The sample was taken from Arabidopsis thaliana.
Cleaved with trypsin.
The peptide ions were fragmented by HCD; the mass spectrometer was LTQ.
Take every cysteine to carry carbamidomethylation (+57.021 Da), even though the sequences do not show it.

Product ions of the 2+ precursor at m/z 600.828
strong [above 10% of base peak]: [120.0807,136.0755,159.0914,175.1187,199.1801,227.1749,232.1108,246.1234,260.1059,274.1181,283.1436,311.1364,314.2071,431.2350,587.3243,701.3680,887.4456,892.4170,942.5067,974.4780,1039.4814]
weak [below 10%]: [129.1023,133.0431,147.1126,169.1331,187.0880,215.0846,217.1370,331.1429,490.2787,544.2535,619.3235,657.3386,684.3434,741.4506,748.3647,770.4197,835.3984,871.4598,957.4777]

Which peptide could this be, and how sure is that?
LISWNGVQQR
Estimated confidence: 99%

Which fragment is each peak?
- 175.1187: y1
- 431.2350: y3
- 587.3243: y5
- 701.3680: y6
- 887.4456: y7
- 974.4780: y8
- 227.1749: b2
- 314.2071: b3
- 770.4197: b7
- 684.3434: y6-NH3
- 199.1801: a2
- 246.1234: SW-CO internal
- 274.1181: SW internal
- 159.0914: Imm-W

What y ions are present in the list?
y1, y3, y5, y6, y7 and y8.

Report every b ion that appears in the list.
b2, b3 and b7.

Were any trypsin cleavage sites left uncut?
No, none.

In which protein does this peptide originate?
At4g22010 (SKS4, O65449), residues 79 to 88 (not unique: other genes encoding it, 1).